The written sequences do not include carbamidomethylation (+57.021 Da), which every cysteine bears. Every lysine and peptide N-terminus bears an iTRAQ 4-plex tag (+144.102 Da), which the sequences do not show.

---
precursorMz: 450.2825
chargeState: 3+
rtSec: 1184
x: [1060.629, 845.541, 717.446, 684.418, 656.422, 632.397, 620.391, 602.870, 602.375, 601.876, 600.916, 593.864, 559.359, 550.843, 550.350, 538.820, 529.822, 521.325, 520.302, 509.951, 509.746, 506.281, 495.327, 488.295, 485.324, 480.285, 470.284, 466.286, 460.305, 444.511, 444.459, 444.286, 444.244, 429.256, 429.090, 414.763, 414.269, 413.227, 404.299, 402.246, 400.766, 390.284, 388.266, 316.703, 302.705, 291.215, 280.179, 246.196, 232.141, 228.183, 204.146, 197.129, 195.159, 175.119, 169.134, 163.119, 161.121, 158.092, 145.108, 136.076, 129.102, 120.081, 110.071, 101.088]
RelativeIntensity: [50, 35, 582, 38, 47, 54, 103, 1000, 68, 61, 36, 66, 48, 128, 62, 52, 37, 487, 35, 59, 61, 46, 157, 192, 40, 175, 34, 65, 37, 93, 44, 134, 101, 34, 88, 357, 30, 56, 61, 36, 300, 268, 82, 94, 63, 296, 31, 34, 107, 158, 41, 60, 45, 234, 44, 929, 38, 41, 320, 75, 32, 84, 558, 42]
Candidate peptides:
1. SQKPVMVK (99%)
Formula: C52[13C]9H109N14[15N]3O14S
Theoretical neutral mass: 1347.8274 Da
Matched intensity: 37%
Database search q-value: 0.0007
Protein's organism: Homo sapiens
Order not fixed by the main ion series: none
Fragment ions:
mz,ion
291.215,y1
390.284,y2
521.325,y3
620.391,y4
717.446,y5
495.327,y6++
559.359,y7++
232.141,b1
632.397,b3
316.703,b3++
414.763,b5++
480.285,b6++
529.822,b7++
602.375,y4-H2O
550.843,y7-NH3++
204.146,a1
145.108,whole tag

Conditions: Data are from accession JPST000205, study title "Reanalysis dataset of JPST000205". The sample analysed here came from Homo sapiens. The sample: strain: HCT116; material: cells; health: colorectal cancer; itraq mix: metastatic clone (116, 117) vs non-metastatic parent clone (114, 115). Protease for the digest: trypsin. The experiment used LTQ Orbitrap Velos as its mass spectrometer.